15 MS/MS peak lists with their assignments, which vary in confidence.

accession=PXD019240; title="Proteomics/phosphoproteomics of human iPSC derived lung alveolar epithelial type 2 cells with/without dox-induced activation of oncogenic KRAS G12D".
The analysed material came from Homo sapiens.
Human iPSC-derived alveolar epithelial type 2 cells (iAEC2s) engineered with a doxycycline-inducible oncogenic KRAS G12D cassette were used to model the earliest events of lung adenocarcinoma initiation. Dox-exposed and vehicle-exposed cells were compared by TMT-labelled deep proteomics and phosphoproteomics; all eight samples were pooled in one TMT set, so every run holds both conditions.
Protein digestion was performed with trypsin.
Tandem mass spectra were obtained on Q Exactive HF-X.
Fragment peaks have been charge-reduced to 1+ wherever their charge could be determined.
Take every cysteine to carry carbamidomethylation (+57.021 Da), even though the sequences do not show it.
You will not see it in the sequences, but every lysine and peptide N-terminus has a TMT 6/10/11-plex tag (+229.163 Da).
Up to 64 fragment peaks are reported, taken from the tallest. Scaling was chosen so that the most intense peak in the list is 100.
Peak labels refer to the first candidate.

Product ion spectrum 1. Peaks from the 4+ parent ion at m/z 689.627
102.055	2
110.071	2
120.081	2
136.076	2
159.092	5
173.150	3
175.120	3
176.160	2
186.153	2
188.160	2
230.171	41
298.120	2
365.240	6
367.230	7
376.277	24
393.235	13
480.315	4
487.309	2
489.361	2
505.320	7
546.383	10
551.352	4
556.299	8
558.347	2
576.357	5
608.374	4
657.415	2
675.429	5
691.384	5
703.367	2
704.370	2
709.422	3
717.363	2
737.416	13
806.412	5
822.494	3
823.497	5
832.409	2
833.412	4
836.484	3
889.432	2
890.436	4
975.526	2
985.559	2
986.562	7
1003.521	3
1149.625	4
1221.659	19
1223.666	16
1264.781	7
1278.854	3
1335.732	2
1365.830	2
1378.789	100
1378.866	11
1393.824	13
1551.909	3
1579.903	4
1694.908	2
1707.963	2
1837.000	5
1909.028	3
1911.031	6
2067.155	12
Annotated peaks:
102.055,immonium E
110.071,immonium H
159.092,immonium W
230.171,tag ion
367.230,b1
376.277,y1
480.315,b2
487.309,y2-H2O
505.320,y2
551.352,b3
558.347,y3-H2O
576.357,y3
608.374,b4
657.415,int EVAK
691.384,y4
709.422,a5
737.416,b5
806.412,y5
836.484,b6
1264.781,b8
1365.830,a9
1393.824,b9
1551.909,a10
1579.903,b10
1707.963,b11
1837.000,b12
Matches:
  HLAGEVAKEWQELDDAEK | 99%
Backbone bonds with an ion: 16 of 17 | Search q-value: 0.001 | Order taken from the database: A7-K8

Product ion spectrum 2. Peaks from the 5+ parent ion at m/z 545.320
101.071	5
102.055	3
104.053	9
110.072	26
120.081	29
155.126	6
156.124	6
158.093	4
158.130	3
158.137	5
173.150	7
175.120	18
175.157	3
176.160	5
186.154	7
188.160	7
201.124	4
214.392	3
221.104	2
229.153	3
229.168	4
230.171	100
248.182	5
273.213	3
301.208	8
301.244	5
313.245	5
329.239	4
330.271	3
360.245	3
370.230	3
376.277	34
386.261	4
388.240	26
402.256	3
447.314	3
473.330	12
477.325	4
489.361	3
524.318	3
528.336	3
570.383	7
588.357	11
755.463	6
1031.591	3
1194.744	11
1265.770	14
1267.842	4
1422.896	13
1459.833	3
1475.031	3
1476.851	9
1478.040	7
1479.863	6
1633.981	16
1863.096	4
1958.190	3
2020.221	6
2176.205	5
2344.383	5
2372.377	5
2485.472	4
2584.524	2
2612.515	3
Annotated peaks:
101.071,immonium Q
110.072,immonium H
120.081,immonium F
158.093,y1-NH3
175.120,y1
230.171,tag ion
273.213,a1
301.208,b1
360.245,a2
370.230,b2-H2O
388.240,b2
588.357,y11+++
1267.842,y6
Matches:
  ASPLFSQHTAADKHKLQR | 90%
Backbone bonds with an ion: 5 of 17 | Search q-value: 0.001 | Order taken from the database: P3-Q7, H8-D12, K13-Q17

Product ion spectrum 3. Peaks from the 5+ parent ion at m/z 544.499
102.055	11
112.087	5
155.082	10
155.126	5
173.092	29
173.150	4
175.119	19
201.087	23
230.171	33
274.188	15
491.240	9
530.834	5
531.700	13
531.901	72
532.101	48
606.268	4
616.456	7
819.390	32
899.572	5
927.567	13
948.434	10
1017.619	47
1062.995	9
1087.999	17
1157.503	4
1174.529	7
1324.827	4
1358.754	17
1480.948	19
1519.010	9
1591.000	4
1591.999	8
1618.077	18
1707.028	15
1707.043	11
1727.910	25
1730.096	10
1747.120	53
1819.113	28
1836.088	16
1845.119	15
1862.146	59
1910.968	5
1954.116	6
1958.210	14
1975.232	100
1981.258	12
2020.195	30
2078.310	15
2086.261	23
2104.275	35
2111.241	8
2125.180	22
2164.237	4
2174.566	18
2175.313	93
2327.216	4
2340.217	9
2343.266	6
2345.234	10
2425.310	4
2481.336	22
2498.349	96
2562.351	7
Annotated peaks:
102.055,immonium E
112.087,immonium R-NH3
175.119,y1
230.171,tag ion
491.240,y4
531.700,parent-CH4SO^5
606.268,y5
819.390,y7
927.567,b4-CH4SO
948.434,y8
1157.503,y10-NH3
1174.529,y10
1480.948,b7-CH4SO
1707.043,b9-CH4SO
1727.910,y13
1836.088,b10-CH4SO
2164.237,b13-CH4SO
Matches:
  M[Oxidation]KQEPVKPEEGRDMANR | 90%
Backbone bonds with an ion: 7 of 16 | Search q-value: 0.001 | Order taken from the database: M1-E4, P5-K7, P8-E9, G11-R12, M14-N16

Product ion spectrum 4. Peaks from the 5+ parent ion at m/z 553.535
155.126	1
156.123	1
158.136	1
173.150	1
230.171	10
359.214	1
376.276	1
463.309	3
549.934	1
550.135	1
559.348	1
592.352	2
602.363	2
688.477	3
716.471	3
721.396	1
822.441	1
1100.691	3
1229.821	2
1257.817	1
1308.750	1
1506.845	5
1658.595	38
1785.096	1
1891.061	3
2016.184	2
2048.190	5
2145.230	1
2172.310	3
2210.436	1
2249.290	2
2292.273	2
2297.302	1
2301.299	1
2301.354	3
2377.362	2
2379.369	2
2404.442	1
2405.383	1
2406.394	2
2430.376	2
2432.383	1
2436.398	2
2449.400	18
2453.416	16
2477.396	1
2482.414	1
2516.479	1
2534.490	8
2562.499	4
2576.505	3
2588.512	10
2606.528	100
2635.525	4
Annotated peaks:
230.171,tag ion
359.214,b1
376.276,y1
463.309,y2
549.934,parent-H2O^5
550.135,parent-NH3^5
592.352,y3
688.477,a2
716.471,b2
721.396,y4
822.441,y5
1229.821,a5
1257.817,b5
1308.750,y7
1506.845,y9
2048.190,y12
2172.310,b11
2301.354,b12
Matches:
  EKPSKPTEKTEESK | 90%
Backbone bonds with an ion: 9 of 13 | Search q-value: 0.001 | Order taken from the database: P3-K5, P6-T7, E8-K9

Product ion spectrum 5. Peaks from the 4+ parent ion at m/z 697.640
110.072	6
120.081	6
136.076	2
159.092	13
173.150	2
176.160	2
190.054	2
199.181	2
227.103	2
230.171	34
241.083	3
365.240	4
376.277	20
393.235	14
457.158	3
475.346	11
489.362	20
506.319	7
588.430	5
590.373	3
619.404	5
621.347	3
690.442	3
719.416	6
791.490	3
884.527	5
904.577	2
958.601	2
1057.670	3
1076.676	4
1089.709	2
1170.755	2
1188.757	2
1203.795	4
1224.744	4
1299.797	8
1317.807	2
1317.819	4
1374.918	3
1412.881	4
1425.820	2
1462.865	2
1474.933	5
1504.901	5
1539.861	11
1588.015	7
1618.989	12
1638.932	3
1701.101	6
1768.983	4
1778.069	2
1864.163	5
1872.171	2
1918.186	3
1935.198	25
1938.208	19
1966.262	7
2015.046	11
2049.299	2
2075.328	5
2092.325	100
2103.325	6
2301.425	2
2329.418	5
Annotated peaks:
120.081,immonium F
136.076,immonium Y
159.092,immonium W
230.171,tag ion
365.240,a1
376.277,y1
393.235,b1
489.362,y2
588.430,y3
621.347,b3
1224.744,b6
1425.820,b8
1539.861,b9
1638.932,b10
Matches:
  YVEVFKSNNVEMDWVLK | 99%
Backbone bonds with an ion: 9 of 16 | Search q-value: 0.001 | Order taken from the database: V2-E3, V4-K6, S7-N8, E11-W14

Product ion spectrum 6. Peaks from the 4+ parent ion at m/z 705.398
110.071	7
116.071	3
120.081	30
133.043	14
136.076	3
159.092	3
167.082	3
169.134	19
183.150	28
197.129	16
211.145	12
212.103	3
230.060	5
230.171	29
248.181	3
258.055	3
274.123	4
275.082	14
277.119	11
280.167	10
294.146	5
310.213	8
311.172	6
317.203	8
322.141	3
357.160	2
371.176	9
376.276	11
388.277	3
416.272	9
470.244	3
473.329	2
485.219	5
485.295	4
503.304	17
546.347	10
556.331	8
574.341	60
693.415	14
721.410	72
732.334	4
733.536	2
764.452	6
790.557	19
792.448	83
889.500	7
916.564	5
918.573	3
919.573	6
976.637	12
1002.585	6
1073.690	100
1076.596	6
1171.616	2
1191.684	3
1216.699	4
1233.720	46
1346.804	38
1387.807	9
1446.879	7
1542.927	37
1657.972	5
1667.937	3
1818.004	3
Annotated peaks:
120.081,immonium F
133.043,immonium C(cam)
159.092,immonium W
169.134,int PV-CO
183.150,int PI-CO
197.129,int PV
211.145,int PI
212.103,int NP
230.171,tag ion
274.123,int IC
275.082,int CN
310.213,int PVL
311.172,int NPV
317.203,b1
371.176,int PIC
376.276,y1
388.277,a2
416.272,b2
470.244,int PVLC
485.219,int PICN
485.295,b3-H2O
503.304,b3
546.347,a4
556.331,b4-H2O
574.341,b4
693.415,a5
721.410,b5
733.536,y2
764.452,a6
790.557,y3
792.448,b6
889.500,b7
976.637,y4
1002.585,b8
1073.690,y5
1216.699,y6-NH3
1233.720,y6
1346.804,y7
1542.927,y9
Matches:
  SVSAFAPICNPVLCPWGKK | 99%
Backbone bonds with an ion: 16 of 18 | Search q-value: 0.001 | Order taken from the database: C9-N10, P11-V12

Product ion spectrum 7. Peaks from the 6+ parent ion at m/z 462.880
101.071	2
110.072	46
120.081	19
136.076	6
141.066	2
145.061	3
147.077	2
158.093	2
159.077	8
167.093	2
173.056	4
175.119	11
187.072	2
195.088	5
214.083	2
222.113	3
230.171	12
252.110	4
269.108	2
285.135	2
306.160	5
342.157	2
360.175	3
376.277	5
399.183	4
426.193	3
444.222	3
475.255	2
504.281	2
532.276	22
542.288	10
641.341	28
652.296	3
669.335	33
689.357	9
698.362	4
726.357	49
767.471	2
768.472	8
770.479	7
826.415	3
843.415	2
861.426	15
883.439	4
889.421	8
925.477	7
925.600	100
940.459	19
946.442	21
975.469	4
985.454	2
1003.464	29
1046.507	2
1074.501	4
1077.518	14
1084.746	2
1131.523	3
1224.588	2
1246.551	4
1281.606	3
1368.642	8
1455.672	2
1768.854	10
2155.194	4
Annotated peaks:
110.072,immonium H
120.081,immonium F
136.076,immonium Y
141.066,int AS-H2O
145.061,int SG
158.093,y1-NH3
159.077,int AS
167.093,int GH-CO
173.056,int GD
175.119,y1
187.072,int DA
195.088,int GH
222.113,y3++
230.171,tag ion
252.110,int GGH
269.108,int HM
285.135,int FH
306.160,y2
342.157,int GFH
426.193,y3-NH3
475.255,b3
504.281,a4
532.276,b4
542.288,y4
641.341,a5
669.335,b5
689.357,y5
698.362,a6
726.357,b6
826.415,y6
861.426,a7
883.439,y7
889.421,b7
940.459,y8
946.442,b8
975.469,a9
985.454,b9-H2O
1003.464,b9
1046.507,a10
1074.501,b10
1077.518,y9
1131.523,b11
1224.588,y10
1246.551,b12
1281.606,y11
1368.642,y12
1455.672,y13
Matches:
  GMGGHGYGGAGDASSGFHGGHFVHMR | 99%
Backbone bonds with an ion: 23 of 25 | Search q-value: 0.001 | Order taken from the database: G1-G3

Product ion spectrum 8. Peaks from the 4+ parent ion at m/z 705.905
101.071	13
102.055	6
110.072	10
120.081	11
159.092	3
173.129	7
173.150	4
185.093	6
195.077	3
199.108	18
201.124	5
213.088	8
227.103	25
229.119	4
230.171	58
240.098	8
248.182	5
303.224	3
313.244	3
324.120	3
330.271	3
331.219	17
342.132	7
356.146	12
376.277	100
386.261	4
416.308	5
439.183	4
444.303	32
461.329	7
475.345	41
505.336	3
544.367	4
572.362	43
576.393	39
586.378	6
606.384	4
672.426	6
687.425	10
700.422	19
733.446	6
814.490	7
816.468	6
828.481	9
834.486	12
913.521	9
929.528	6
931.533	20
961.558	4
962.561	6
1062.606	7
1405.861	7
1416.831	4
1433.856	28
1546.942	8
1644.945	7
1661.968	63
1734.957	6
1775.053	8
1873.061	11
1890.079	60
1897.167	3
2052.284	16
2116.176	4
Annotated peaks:
101.071,immonium Q
102.055,immonium E
120.081,immonium F
173.129,int TV-CO
185.093,int DP-CO
199.108,int PE-CO
201.124,int TV
213.088,int DP
227.103,int PE
229.119,int ID
230.171,tag ion
303.224,a1
324.120,int DPE-H2O
331.219,b1
342.132,int DPE
356.146,int PEE
376.277,y1
416.308,a2
444.303,b2
475.345,y2
505.336,int FK
544.367,a3
572.362,b3
576.393,y3
586.378,int KID
606.384,int TFK
672.426,a4
687.425,y4-H2O
700.422,b4
733.446,int FKID
816.468,y5-H2O
828.481,b5
834.486,y5
913.521,y6-H2O
929.528,b6
931.533,y6
1405.861,a8
1416.831,b8-NH3
1433.856,b8
1546.942,b9
1644.945,b10-NH3
1661.968,b10
1775.053,b11
1873.061,b12-NH3
1890.079,b12
2116.176,b14
Matches:
  TLQQQTFKIDIDPEETVK | 99%
Backbone bonds with an ion: 16 of 17 | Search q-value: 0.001 | Order taken from the database: F7-K8

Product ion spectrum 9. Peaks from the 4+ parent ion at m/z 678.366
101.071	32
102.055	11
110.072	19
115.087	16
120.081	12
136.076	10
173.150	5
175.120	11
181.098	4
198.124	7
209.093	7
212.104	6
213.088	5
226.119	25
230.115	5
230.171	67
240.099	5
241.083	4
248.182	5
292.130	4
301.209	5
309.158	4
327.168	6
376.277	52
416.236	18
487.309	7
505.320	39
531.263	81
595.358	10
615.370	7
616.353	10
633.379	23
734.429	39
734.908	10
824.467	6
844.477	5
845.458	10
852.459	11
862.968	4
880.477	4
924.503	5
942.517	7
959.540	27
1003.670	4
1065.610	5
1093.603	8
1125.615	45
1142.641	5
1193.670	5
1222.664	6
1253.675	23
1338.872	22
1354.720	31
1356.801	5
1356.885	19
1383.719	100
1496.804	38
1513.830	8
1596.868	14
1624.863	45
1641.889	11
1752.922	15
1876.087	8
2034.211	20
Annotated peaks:
101.071,immonium Q
102.055,immonium E
230.171,tag ion
301.209,b1
309.158,int PQT-H2O
327.168,int PQT
376.277,y1
416.236,b2
487.309,y2-H2O
505.320,y2
531.263,b3
595.358,int PLRLD
615.370,y3-H2O
616.353,y3-NH3
633.379,y3
734.429,y4
844.477,y5-H2O
845.458,y5-NH3
880.477,b6-NH3
942.517,y6-NH3
959.540,y6
1125.615,b8
1253.675,b9
Matches:
  ADDPLRLDQELQQPQTQEK | 99%
Backbone bonds with an ion: 10 of 18 | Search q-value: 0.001 | Order taken from the database: P4-D8, E10-Q13, P14-Q15

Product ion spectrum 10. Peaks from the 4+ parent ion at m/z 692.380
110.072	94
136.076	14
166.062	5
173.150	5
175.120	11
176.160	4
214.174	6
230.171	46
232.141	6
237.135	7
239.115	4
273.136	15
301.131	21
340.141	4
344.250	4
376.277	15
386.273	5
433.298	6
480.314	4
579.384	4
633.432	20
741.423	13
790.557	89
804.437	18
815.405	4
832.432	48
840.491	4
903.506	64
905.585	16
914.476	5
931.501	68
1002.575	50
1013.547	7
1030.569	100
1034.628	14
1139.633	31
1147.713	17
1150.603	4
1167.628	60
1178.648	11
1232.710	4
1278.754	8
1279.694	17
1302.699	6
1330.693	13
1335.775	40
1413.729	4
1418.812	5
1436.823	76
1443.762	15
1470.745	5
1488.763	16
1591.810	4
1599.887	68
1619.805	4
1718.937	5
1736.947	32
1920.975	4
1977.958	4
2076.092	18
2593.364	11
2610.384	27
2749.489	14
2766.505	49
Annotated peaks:
110.072,immonium H
136.076,immonium Y
230.171,tag ion
237.135,int VH
273.136,int HY-CO
301.131,int HY
376.277,y1
386.273,b1
790.557,y3
804.437,a5
815.405,b5-NH3
832.432,b5
903.506,a6
905.585,y4
914.476,b6-NH3
931.501,b6
1002.575,a7
1013.547,b7-NH3
1030.569,b7
1034.628,y5
1139.633,a8
1147.713,y6
1150.603,b8-NH3
1167.628,b8
1278.754,y7
1302.699,a9
1330.693,b9
1335.775,y8
1413.729,b10-H2O
1418.812,y9-H2O
1436.823,y9
1470.745,b11-H2O
1488.763,b11
1591.810,a12
1599.887,y10
1619.805,b12
1718.937,y11-H2O
1736.947,y11
2766.505,parent
Matches:
  RGQTCVVHYTGMLEDGKK | 99%
Backbone bonds with an ion: 13 of 17 | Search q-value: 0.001 | Order taken from the database: G2-C5, G16-K17

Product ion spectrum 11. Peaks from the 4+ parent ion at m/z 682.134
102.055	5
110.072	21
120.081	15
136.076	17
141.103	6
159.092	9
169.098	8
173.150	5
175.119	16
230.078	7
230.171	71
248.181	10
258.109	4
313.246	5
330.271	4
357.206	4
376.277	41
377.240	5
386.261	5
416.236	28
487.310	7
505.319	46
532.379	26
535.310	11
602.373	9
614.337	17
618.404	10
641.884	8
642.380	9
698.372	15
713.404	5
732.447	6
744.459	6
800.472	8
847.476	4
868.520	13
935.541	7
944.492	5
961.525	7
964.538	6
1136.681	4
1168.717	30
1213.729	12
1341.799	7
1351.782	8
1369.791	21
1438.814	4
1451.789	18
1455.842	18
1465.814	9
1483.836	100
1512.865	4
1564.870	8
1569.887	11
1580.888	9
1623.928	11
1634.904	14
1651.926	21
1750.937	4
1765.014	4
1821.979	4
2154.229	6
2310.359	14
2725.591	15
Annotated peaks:
102.055,immonium E
120.081,immonium F
136.076,immonium Y
141.103,int PA-CO
169.098,int PA
230.078,int ND
230.171,tag ion
376.277,y1
377.240,b1
487.310,y2-H2O
505.319,y2
535.310,b3
618.404,y3
641.884,b7++
642.380,b7++ 13C
698.372,b4
732.447,y4
847.476,y5
944.492,y6-NH3
961.525,y6
1168.717,b6
1341.799,a8
1351.782,b8-H2O
1369.791,b8
1455.842,a9
1465.814,b9-H2O
1483.836,b9
1580.888,b10
1623.928,a11
1634.904,b11-NH3
1651.926,b11
1765.014,b12
Matches:
  FSAYIKNSNPALNDNLEK | 99%
Backbone bonds with an ion: 15 of 17 | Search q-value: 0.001 | Order taken from the database: S2-A3, I5-K6

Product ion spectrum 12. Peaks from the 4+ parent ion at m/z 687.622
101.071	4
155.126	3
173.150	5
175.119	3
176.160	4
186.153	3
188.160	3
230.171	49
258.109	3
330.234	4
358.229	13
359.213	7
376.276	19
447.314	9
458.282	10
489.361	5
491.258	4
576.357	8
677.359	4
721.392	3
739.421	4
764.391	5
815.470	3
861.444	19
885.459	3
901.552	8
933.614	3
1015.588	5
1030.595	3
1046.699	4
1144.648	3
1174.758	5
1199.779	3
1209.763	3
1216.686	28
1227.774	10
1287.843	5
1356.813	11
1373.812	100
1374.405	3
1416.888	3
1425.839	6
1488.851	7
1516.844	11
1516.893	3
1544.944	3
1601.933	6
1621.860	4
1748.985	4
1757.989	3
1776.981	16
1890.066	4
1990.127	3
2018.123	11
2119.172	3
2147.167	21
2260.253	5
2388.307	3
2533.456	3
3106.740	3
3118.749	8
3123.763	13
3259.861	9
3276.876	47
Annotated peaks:
101.071,immonium Q
175.119,y1
230.171,tag ion
359.213,b1
458.282,b2
491.258,y4
677.359,y6
739.421,b5-H2O
764.391,y7
815.470,b10++
861.444,y8
1199.779,a7
1209.763,b7-H2O
1227.774,b7
1356.813,b8
1488.851,a9
1516.844,b9
1757.989,b11
Matches:
  EVPTTLKECIQEPSSVSQTR | 99%
Backbone bonds with an ion: 12 of 19 | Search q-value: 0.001 | Order taken from the database: P3-K7, S15-V16, S17-T19

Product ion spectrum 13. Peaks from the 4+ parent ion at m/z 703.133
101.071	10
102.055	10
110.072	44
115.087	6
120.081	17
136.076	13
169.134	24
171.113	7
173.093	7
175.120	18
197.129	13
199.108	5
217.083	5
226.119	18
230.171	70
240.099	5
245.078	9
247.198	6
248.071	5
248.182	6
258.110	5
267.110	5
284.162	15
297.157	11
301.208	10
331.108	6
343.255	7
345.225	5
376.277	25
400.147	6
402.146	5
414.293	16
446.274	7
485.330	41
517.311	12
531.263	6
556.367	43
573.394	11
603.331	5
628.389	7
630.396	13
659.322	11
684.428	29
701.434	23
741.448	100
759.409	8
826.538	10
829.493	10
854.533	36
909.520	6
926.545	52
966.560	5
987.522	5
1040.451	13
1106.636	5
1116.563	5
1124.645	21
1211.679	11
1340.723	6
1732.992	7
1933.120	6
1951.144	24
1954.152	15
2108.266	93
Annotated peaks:
101.071,immonium Q
102.055,immonium E
169.134,int PV-CO
171.113,int GL
173.093,int TA
175.120,y1
197.129,int PV
199.108,int PT
217.083,int ES
226.119,int PQ
230.171,tag ion
248.071,int SC
284.162,int PVS
297.157,int PQA
301.208,b1
345.225,y3
414.293,b2
446.274,y4
485.330,b3
517.311,y5
556.367,b4
630.396,y6
684.428,b5
701.434,y7
741.448,b6
826.538,a7
829.493,y8
854.533,b7
909.520,y9-NH3
926.545,y9
1106.636,y11-H2O
1124.645,y11
1211.679,y12
1340.723,y13
Matches:
  ALAAQGLPVSCTAESPTPQALATGIR | 99%
Backbone bonds with an ion: 18 of 25 | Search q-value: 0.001 | Order taken from the database: P8-A13, P16-T17, G24-I25

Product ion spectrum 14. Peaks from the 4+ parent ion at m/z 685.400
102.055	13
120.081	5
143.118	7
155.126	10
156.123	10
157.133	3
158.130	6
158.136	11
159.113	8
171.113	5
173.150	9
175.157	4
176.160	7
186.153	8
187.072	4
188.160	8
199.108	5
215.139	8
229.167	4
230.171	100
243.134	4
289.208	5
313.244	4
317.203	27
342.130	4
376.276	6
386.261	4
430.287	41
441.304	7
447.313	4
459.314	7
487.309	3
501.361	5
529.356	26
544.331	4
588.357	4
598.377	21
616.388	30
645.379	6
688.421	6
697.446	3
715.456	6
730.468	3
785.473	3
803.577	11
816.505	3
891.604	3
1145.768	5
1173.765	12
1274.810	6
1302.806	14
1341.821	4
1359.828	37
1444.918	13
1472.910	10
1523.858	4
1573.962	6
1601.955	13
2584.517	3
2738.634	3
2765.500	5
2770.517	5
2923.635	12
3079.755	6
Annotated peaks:
120.081,immonium F
230.171,tag ion
376.276,y1
688.421,y5
785.473,y6
1523.858,b12
Matches:
  HIVTGTTRPAPYIIFGPPGTGK | 60%

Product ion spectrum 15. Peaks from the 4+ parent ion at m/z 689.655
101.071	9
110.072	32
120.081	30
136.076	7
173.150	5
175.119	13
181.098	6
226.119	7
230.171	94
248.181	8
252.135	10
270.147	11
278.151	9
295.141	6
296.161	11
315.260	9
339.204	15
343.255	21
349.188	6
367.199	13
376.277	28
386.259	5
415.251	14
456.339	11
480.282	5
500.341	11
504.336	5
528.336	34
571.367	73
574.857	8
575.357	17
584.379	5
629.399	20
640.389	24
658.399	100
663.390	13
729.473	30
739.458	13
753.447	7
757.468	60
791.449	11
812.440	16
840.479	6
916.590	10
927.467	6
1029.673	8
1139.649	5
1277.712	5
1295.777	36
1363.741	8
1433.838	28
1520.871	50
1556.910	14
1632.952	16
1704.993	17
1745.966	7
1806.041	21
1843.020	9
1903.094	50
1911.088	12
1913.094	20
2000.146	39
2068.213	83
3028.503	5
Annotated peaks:
101.071,immonium Q
110.072,immonium H
120.081,immonium F
230.171,tag ion
252.135,int PTA-H2O
270.147,int PTA
278.151,int PPT-H2O
296.161,int PPT
315.260,a1
343.255,b1
367.199,int PPTA
376.277,y1
456.339,b2
480.282,int PPTAI
571.367,b3
574.857,y6++
640.389,b4-H2O
658.399,b4
663.390,y4
729.473,a5
739.458,b5-H2O
757.468,b5
791.449,y5
1295.777,y7
1632.952,y10
Matches:
  LLDSVPPTAISHFKQSAEK | 99%
Backbone bonds with an ion: 11 of 18 | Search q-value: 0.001 | Order taken from the database: P6-A9, I10-H12, S16-E18